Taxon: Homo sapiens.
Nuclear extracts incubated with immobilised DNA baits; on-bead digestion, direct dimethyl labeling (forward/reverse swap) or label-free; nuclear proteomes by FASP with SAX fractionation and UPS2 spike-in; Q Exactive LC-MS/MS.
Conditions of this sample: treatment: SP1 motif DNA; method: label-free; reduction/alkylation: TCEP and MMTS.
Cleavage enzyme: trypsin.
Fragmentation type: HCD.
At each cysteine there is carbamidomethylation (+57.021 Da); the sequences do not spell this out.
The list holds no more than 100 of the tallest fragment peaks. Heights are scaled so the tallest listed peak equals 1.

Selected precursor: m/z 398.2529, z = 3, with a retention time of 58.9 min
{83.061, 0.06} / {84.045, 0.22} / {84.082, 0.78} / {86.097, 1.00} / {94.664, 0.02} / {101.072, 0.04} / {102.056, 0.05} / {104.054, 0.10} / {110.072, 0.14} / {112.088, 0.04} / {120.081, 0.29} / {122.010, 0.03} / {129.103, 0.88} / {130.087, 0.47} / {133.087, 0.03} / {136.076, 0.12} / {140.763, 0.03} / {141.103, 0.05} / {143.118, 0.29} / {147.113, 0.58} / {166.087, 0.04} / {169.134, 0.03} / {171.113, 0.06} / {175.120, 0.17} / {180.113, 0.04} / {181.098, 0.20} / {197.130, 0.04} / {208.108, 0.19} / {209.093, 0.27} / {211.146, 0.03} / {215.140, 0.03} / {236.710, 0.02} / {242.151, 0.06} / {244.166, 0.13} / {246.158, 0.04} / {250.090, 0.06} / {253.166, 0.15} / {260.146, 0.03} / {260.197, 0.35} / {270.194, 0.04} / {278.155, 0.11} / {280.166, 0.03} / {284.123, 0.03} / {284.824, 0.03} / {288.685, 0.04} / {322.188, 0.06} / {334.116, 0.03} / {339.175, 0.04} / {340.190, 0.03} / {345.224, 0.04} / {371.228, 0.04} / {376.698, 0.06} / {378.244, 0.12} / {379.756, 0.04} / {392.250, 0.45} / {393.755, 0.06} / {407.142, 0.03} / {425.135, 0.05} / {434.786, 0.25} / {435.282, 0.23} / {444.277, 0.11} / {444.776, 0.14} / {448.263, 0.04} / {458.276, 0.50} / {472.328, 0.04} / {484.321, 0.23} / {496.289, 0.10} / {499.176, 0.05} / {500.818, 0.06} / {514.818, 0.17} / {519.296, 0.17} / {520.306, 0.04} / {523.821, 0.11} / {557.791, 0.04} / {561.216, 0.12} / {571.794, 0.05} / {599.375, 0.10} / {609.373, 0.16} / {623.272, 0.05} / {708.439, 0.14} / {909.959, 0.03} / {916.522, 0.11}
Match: QPVLRPLELK, 0.99
Modified residues: none | Formula: C55H97N15O14 | Monoisotopic mass: 1191.7339 Da | Precursor error: +2.5 ppm | Bonds covered: 6 of 9 | From protein: Uncharacterized protein C2orf42 (C2orf42, Q9NWW7) | Position in protein: 491-500 | Measured neutral mass: 1191.737 Da
Identified fragments: 84.045: immonium E-H2O, 84.082: immonium K-NH3, 86.097: immonium L/I, 101.072: a(1), 102.056: immonium E, 112.088: immonium R-NH3, 129.103: y(1)-H2O, 130.087: y(1)-NH3, 147.113: y(1), 169.134: PV-CO internal, 197.130: PV internal, 208.108: b(2)-H2O, 209.093: b(2)-NH3, 211.146: PL internal, 260.197: y(2), 270.194: LR internal, 288.685: b(5)-H2O²⁺, 340.190: PLE internal, 371.228: y(3)-H2O, 378.244: y(6)²⁺, 392.250: parent-H2O³⁺, 393.755: b(7)-H2O²⁺, 434.786: y(7)²⁺, 458.276: b(8)-H2O²⁺, 484.321: y(8)²⁺, 496.289: RPLE internal, 514.818: b(9)-H2O²⁺, 523.821: b(9)²⁺, 599.375: y(5), 916.522: b(8)-NH3